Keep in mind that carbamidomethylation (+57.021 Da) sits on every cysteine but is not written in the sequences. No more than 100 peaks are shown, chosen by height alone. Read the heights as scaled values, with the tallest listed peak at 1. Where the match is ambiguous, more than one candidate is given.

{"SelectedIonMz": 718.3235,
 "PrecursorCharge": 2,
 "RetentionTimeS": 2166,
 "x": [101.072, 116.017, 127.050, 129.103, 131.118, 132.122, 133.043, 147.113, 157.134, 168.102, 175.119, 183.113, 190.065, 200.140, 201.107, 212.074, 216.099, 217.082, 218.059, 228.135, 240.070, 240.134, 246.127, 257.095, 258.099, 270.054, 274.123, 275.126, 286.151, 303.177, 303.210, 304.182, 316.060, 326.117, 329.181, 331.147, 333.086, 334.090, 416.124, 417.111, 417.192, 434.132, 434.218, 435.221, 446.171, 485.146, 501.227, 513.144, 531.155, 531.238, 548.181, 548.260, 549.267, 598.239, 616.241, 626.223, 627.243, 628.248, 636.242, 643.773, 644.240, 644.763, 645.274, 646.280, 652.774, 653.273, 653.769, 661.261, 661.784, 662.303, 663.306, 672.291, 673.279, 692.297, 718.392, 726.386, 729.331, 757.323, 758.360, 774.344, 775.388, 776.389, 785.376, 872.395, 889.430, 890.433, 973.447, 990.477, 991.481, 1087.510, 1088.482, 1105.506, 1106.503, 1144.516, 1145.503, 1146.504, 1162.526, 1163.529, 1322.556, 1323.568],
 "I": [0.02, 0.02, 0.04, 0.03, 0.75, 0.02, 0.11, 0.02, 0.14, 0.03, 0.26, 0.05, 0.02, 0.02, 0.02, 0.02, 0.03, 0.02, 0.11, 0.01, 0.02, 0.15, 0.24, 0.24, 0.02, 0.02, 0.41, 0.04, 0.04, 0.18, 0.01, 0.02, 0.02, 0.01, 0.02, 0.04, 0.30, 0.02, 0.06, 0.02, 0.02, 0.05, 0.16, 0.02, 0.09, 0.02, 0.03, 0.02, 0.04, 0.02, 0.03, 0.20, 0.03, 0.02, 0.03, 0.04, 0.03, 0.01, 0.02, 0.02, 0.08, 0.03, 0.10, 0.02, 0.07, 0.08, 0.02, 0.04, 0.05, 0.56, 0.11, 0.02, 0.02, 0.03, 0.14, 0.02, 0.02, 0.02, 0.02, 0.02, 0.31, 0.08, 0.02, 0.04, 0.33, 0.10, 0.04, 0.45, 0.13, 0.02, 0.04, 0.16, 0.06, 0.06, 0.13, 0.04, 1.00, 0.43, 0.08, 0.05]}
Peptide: LCGDTNLNNMQR (99%)
PTMs: only the fixed ones | Monoisotopic mass: 1434.6344 Da | Share of listed intensity explained: 75% | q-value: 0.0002 | Source protein: Importin-5 (Ipo5, Q8BKC5) | Position in protein: 265-276 | Protein's organism: Mus musculus | Residues the ladder does not order: none
Peak assignments: y1 = 175.119 | y2 = 303.177 | y3 = 434.218 | y4 = 548.260 | y5 = 662.303 | y6 = 775.388 | y7 = 889.430 | y8 = 990.477 | y9 = 1105.506 | y10 = 1162.526 | y11 = 1322.556 | y11++ = 661.784 | b2 = 274.123 | b3 = 331.147 | b4 = 446.171 | b6 = 661.261 | b7 = 774.344 | y2-NH3 = 286.151 | y3-NH3 = 417.192 | y4-NH3 = 531.238 | y5-NH3 = 645.274 | y6-NH3 = 758.360 | y8-NH3 = 973.447 | y9-NH3 = 1088.482 | y10-H2O = 1144.516 | y10-NH3 = 1145.503 | y11-H2O++ = 652.774 | y11-NH3++ = 653.273 | b6-NH3 = 644.240 | b7-NH3 = 757.323 | a2 = 246.127 | internal-CG-CO = 190.065 | internal-NL-CO = 200.140 | internal-TN = 216.099 | internal-DT = 217.082 | internal-CG = 218.059 | internal-NL = 228.135 | internal-TNL = 329.181 | internal-CGD = 333.086 | internal-CGDT = 434.132 | immonium Q = 101.072 | immonium C(cam) = 133.043 | b2 13C = 275.126 | y2 13C = 304.182 | internal-CGD 13C = 334.090 | y3 13C = 435.221 | y4 13C = 549.267 | y5-NH3 13C = 646.280 | y11-NH3++ 13C = 653.769 | y5 13C = 663.306 | y6 13C = 776.389 | y7 13C = 890.433 | y8 13C = 991.481 | y9 13C = 1106.503 | y10-NH3 13C = 1146.504 | y10 13C = 1163.529 | y11 13C = 1323.568

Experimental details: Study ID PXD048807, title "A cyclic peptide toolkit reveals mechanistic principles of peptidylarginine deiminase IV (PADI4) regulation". The biological source of the sample is Mus musculus. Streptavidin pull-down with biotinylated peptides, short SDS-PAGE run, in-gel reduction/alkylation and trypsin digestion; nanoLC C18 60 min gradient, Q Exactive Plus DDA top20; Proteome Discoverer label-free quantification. Proteolysis was carried out with trypsin. Which fragmentation method? HCD.